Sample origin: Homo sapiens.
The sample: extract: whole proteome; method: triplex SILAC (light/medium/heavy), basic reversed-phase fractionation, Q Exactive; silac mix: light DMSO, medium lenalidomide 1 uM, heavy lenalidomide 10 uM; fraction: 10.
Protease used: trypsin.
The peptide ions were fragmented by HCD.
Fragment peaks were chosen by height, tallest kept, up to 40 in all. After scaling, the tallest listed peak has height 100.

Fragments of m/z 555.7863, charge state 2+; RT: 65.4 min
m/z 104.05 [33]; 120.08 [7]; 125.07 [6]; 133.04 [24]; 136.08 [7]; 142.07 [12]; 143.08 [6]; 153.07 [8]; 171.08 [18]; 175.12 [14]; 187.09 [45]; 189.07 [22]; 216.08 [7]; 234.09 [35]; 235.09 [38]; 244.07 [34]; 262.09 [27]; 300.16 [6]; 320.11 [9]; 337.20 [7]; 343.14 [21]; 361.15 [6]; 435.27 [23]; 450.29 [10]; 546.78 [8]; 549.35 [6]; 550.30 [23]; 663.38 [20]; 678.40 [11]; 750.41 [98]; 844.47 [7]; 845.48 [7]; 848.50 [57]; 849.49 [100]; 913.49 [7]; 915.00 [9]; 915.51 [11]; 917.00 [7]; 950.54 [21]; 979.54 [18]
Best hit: C(+57.02)TVSLDFIR (99%)
Mods: carbamidomethylation on C1; Theoretical neutral mass: 1109.5539 Da; Precursor mass error: +3.7 ppm; Explained intensity: 55%; Protein: Origin recognition complex subunit 5 (ORC5, O43913); Protein positions: 409-417; Species: Homo sapiens; Observed mass: 1109.558 Da; Residues whose order the peaks leave open: F7-I8
Interpreted peaks: 849.49 (y(7)) | 750.41 (y(6)) | 234.09 (a(2)) | 244.07 (b(2)-H2O) | 262.09 (b(2)) | 133.04 (a(1)) | 435.27 (y(3)) | 550.30 (y(4)) | 950.54 (y(8)) | 343.14 (b(3)-H2O) | 663.38 (y(5)) | 175.12 (y(1)) | 546.78 (p-H2O^2+) | 120.08 (imm F) | 361.15 (b(3))